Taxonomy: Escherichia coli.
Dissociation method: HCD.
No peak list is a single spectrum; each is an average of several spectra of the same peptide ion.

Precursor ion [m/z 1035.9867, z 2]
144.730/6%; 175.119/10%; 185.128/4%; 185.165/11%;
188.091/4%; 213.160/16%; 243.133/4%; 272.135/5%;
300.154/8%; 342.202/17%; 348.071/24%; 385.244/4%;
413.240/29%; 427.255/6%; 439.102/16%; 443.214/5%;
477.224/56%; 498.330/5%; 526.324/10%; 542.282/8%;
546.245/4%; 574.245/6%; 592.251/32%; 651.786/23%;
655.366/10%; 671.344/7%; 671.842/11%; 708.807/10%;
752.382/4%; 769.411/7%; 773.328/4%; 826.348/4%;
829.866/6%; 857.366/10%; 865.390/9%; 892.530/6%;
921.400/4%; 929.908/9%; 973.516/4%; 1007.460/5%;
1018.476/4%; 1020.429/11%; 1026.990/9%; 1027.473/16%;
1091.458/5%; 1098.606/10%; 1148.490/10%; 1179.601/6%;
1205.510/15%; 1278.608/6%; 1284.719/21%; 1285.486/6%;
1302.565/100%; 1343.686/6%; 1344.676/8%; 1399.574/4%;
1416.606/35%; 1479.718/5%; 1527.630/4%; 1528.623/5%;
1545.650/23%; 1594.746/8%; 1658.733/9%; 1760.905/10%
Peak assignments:
175.12 → y1
185.13 → internal-AL
185.17 → a2
213.16 → b2
243.13 → internal-LE
272.14 → y2-NH3
300.15 → internal-VEA
342.20 → b3
385.24 → a4
413.24 → b4
443.21 → internal-EALE
477.22 → y4
498.33 → a5
526.32 → b5
592.25 → y5
651.79 → y12 2+
655.37 → b6
708.81 → y13 2+
752.38 → b7-NH3
769.41 → b7
773.33 → y14 2+
829.87 → y15 2+
857.37 → y7
865.39 → y16 2+
921.40 → y17-NH3 2+
929.91 → y17 2+
1020.43 → y8
1026.99 → p-H2O 2+
1027.47 → p-NH3 2+
1148.49 → y10
1205.51 → y11
1302.57 → y12
1399.57 → y13-NH3
1416.61 → y13
1479.72 → b14
1527.63 → y14-H2O
1528.62 → y14-NH3
1545.65 → y14
1594.75 → b15
1658.73 → y15
Match: IVEALENPGGAYQHN(deam)GMNR
Certainty: confident
Modifications: deamidation on N15
Molecular formula: C87H135N27O30S
Share of listed intensity explained: 75%
Bonds covered: 13 of 18
Protein match: Biotin sulfoxide reductase (bisC, P20099)
Position in protein: 398-416
Organism: Escherichia coli
Order taken from the database: I1-V2, G10-A11, Q13-H14, G16-N18